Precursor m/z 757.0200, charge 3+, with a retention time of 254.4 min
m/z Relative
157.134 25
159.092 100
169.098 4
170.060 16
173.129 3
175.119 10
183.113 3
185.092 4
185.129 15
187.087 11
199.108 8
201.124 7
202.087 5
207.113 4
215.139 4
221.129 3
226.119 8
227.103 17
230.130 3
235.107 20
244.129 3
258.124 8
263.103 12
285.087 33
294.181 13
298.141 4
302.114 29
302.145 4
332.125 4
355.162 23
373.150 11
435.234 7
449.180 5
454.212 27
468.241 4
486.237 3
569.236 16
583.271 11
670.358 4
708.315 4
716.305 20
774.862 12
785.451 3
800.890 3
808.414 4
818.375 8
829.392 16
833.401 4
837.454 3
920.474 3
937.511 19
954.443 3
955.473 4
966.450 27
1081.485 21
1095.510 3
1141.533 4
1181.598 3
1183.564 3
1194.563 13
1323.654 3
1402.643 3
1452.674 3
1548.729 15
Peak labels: a2 at 157.134, imm. W at 159.092, int(SP) at 185.092, b2 at 185.129, int(PE-CO) at 199.108, int(FS-CO) at 207.113, int(PE) at 227.103, int(AW-CO) at 230.130, int(FS) at 235.107, int(AW) at 258.124, int(DF) at 263.103, y2 at 294.181, int(WD) at 302.114, int(PEQ) at 355.162, int(AWD) at 373.150, int(WDF) at 449.180, y3 at 454.212, b4 at 486.237, y4 at 569.236, int(PEQLD) at 583.271, y5 at 716.305, y12 2+ at 774.862, y13 2+ at 818.375, y6 at 829.392, y7 at 966.450, y8 at 1081.485, y9 at 1194.563, y12 at 1548.729
Proposed sequence: LAWDFSPEQLDHLFDC(+57.02)FK via the M+1 peak
Confidence: probable, 90%
Molecular formula: C106H146N24O30S | Cleavages seen: 12 of 17 | Source protein: Ubiquitin carboxyl-terminal hydrolase 9X (USP9X, Q93008) | Location: 456-473 | Taxon: Homo sapiens | Observed mass: 2268.038 Da (M+1 peak)

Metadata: Material from Homo sapiens was analysed. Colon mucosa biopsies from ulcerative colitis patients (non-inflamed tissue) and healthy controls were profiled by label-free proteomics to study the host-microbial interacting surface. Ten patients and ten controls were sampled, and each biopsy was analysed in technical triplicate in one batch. The sample: material: colon mucosa biopsy (sigmoid); clinical group: healthy control; method: nanoLC C18, Q Exactive Plus, positive DDA, label-free. Enzyme used for proteolysis: trypsin. Fragmentation used: HCD.